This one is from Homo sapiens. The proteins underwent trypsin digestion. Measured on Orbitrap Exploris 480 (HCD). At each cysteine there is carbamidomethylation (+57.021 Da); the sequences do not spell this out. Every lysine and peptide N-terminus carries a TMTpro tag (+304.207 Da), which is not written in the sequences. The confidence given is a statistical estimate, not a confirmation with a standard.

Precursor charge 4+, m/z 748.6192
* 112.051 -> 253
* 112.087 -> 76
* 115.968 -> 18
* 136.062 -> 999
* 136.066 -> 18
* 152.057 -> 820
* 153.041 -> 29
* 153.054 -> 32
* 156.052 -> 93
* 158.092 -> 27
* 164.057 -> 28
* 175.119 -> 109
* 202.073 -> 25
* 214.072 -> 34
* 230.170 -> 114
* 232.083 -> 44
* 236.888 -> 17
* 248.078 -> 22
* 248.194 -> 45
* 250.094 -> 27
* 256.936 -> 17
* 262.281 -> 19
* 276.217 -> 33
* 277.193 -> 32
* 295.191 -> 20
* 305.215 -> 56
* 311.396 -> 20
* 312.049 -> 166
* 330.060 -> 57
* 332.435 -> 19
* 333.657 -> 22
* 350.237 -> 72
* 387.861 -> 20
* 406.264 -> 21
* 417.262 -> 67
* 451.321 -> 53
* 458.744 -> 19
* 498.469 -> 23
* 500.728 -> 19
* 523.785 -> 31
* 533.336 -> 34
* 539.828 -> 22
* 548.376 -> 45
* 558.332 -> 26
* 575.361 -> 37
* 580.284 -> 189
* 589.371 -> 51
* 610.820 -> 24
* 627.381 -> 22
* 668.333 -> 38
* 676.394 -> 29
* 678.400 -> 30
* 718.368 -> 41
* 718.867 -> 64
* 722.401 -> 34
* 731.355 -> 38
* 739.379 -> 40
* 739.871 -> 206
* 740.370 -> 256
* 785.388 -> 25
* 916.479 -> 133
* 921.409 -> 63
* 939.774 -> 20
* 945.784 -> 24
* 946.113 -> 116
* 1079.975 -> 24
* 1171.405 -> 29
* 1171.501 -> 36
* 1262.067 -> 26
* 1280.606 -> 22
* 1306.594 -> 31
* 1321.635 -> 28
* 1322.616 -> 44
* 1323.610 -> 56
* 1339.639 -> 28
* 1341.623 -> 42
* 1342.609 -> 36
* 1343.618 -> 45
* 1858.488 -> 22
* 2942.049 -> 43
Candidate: RQNQQSSSDSGSSSSSEDERPK [high, 90%]
Modifications: only the fixed ones; Calculated monoisotopic mass: 2990.4423 Da; Protein match: Serine/arginine repetitive matrix protein 1 (SRRM1, Q8IYB3); Position in protein: 487-508; Species: Homo sapiens; Neutral mass: 2990.448 Da; Order not shown by the fragments: R1-Q2, N3-S6, G11-D18, E19-R20
Assigned peaks:
| m/z | ion |
|---|---|
| 451.321 | y1+ |
| 548.376 | y2+ |
| 417.262 | y4++ |
| 785.388 | y12++ |
| 589.371 | b2+ |
| 295.191 | b2++ |
| 523.785 | b6++ |
| 610.820 | b8++ |
| 668.333 | b9++ |
| 1079.975 | b18++ |
| 731.355 | b11-H2O++ |
| 1262.067 | b21-H2O++ |
| 112.087 | immonium R-NH3 |
| 305.215 | cleaved tag |